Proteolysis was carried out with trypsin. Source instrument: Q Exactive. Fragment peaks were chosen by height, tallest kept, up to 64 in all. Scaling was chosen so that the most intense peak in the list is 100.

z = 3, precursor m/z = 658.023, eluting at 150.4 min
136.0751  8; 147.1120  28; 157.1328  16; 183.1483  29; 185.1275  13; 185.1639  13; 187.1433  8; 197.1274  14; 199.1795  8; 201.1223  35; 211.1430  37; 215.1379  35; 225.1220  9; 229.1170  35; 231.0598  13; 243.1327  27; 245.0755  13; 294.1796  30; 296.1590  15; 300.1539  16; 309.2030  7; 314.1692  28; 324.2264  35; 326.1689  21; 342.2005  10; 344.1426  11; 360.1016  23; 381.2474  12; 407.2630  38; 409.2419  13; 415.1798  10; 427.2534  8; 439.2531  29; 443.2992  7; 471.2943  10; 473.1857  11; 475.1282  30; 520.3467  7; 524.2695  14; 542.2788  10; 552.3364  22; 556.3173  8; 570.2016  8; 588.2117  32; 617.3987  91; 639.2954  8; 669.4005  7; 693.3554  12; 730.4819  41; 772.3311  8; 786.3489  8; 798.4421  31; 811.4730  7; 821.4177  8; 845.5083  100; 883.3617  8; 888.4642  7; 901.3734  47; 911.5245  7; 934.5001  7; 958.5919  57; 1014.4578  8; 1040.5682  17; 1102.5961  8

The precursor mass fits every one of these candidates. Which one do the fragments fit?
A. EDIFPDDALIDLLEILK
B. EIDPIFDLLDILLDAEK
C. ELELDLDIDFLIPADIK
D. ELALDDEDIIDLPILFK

D, that is, ELALDDEDIIDLPILFK. Matched ions (b and y): 3 for A, 2 for B, 2 for C and 16 for D.

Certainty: firm, 99%
Assigned peaks:
147.1120  y1
157.1328  int(LA-CO)
183.1483  int(LP-CO)
185.1275  int(LA)
201.1223  int(LD-CO)
211.1430  int(LP)
215.1379  a2
225.1220  b2-H2O
229.1170  int(LD)
231.0598  int(DD)
243.1327  b2
245.0755  int(DE)
294.1796  y2
296.1590  b3-H2O
300.1539  int(ALD)
309.2030  y5++
314.1692  b3
324.2264  int(LPI)
326.1689  int(DLP)
342.2005  int(DII)
344.1426  int(LDD)
360.1016  int(DDE)
407.2630  y3
409.2419  b4-H2O
415.1798  int(ALDD)
427.2534  b4
439.2531  int(IDLP)
471.2943  int(PILF)
473.1857  int(LDDE)
475.1282  int(DDED)
520.3467  y4
524.2695  b5-H2O
542.2788  b5
617.3987  y5
639.2954  b6-H2O
730.4819  y6
786.3489  b7
845.5083  y7
883.3617  b8-H2O
901.3734  b8
958.5919  y8
1014.4578  b9